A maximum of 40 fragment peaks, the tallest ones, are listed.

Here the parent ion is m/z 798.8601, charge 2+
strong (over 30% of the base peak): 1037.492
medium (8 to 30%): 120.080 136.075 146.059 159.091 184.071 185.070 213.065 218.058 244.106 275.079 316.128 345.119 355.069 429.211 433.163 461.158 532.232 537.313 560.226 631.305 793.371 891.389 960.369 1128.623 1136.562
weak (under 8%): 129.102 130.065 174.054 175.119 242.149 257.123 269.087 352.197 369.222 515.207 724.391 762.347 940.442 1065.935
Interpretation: GC[Carbamidomethyl]GWVPFGSLEMEK (confidence 90%)
Chemical formula: C71H105N17O21S2
Theoretical neutral mass: 1595.7112 Da
Share of listed intensity explained: 55%
Bond coverage: 6 of 13
Species: Mus musculus
Stretches of unproven order: G1-C2, G8-K14
Explained peaks:
immonium F: 120.080
y1-H2O: 129.102
immonium W: 159.091
b2: 218.058
internal-GW: 244.106
b3: 275.079
a4: 433.163
b4: 461.158
a5: 532.232
b5: 560.226
y5-H2O: 631.305
y7: 793.371
y8: 940.442
y9: 1037.492
y10: 1136.562

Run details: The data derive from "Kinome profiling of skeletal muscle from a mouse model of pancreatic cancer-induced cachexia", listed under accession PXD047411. Biological source: Mus musculus. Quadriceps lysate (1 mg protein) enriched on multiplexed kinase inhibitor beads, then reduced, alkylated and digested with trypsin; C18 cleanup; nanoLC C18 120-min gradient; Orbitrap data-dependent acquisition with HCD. Proteins were subjected to digestion with trypsin. Acquisition details: instrument Q Exactive HF, fragmentation HCD.